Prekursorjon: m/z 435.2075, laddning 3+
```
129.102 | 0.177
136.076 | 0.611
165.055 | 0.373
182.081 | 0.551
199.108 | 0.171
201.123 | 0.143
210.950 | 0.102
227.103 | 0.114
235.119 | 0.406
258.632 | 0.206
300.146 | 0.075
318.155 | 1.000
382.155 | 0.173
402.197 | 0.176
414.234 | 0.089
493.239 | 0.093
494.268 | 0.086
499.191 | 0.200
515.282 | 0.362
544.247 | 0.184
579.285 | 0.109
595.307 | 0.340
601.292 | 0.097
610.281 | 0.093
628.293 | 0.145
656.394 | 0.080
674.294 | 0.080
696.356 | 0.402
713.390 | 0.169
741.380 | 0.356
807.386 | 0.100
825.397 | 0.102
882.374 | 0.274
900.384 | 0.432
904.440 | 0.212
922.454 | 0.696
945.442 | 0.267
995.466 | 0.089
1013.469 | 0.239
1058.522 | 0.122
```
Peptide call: M(ox)PHPETGKDLY [firm]
Intensity explained: 53%; Bond coverage: 5 of 10; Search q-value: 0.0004; Protein match: Bifunctional 3'-phosphoadenosine 5'-phosphosulfate synthase 1 (PAPSS1, O43252); Organism: Homo sapiens; Measured neutral mass: 1302.601 Da; Order not shown by the fragments: M1-H3, G7-L10
Fragment assignments: 182.08: y1, 595.31: y5, 696.36: y6, 825.40: y7, 922.45: y8, 382.16: b3, 807.39: y7-H2O, 904.44: y8-H2O, 318.16: b3-CH4SO, 544.25: b5-CH4SO, 945.44: b9-CH4SO, 1058.52: b10-CH4SO, 402.20: TGKD internal, 414.23: GKDL internal, 628.29: PETGKD internal, 136.08: immonium Y

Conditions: The sample analysed here came from Homo sapiens. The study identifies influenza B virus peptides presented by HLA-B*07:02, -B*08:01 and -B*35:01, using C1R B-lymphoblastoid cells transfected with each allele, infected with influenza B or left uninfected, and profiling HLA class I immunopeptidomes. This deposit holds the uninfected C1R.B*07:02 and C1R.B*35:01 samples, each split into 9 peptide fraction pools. Recorded for this sample: strain: C1R.B*35:01; material: B-lymphoblastoid cells; genotype: transfected with HLA-B*35:01; treatment: uninfected; extract: HLA class I peptides immunopurified with W6/32 antibody; fraction: pool 4. The peptides were measured without protease digestion. The data come from Q Exactive.